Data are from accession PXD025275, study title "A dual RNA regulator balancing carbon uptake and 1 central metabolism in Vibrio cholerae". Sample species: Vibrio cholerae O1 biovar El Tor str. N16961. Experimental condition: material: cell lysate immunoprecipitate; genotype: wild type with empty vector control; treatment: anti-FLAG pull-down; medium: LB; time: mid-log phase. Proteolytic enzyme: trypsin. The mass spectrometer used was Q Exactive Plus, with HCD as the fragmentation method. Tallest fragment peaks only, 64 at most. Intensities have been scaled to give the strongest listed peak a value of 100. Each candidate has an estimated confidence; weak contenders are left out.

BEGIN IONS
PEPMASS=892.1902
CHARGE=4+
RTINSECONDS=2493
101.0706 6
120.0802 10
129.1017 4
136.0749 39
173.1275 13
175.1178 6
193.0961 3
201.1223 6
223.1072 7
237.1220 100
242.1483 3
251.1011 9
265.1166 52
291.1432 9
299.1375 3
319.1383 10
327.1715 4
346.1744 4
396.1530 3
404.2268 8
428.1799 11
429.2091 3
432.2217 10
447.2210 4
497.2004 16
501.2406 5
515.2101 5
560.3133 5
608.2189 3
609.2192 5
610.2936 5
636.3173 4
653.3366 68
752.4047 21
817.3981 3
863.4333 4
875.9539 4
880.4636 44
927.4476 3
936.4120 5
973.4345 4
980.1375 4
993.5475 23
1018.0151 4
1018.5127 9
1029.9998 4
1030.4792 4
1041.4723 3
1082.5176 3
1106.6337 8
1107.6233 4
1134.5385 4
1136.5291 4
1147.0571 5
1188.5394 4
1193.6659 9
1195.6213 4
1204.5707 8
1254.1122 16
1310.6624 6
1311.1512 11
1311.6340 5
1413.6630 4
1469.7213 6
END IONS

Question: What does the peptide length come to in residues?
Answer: 31 residues in total.

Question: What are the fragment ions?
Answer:
  175.1178 y1
  653.3366 y5
  327.1715 y5 2+
  752.4047 y6
  880.4636 y7
  993.5475 y8
  1106.6337 y9
  1193.6659 y10
  875.9539 y15 2+
  1018.0151 y17 2+
  1147.0571 y19 2+
  1204.5707 y20 2+
  1254.1122 y21 2+
  1310.6624 y22 2+
  1469.7213 y26 2+
  980.1375 y26 3+
  265.1166 b2
  428.1799 b3
  515.2101 b4
  636.3173 y5-NH3
  863.4333 y7-NH3
  432.2217 y7-NH3 2+
  497.2004 b4-H2O
  237.1220 a2
  173.1275 int(SI-CO)
  201.1223 int(SI)
  223.1072 int(YS-CO)
  242.1483 int(IQ)
  251.1011 int(YS)
  319.1383 int(GGGF)
  429.2091 int(GKEN)
  101.0706 imm(Q)
  120.0802 imm(F)
  136.0749 imm(Y)
  1018.5127 y17 2+ M+1

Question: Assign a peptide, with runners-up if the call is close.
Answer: {"TYYSIGGGFIVDEEHFGKENESLIQVPYAFR": "firm, 99%"}

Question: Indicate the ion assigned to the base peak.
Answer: m/z 237.1220 is a2: the first 2 residues (TY), charge 1+, minus CO.

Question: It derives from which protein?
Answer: L-serine dehydratase (VC_1300, Q9KSF6), residues 142 to 172.

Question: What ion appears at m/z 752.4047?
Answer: The peak at m/z 752.4047 comes from y6, that is, the last 6 residues (VPYAFR), charge 1+.

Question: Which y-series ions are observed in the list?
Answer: y1, y5, y6, y7, y8, y9, y10, y15, y17, y19, y20, y21, y22 and y26.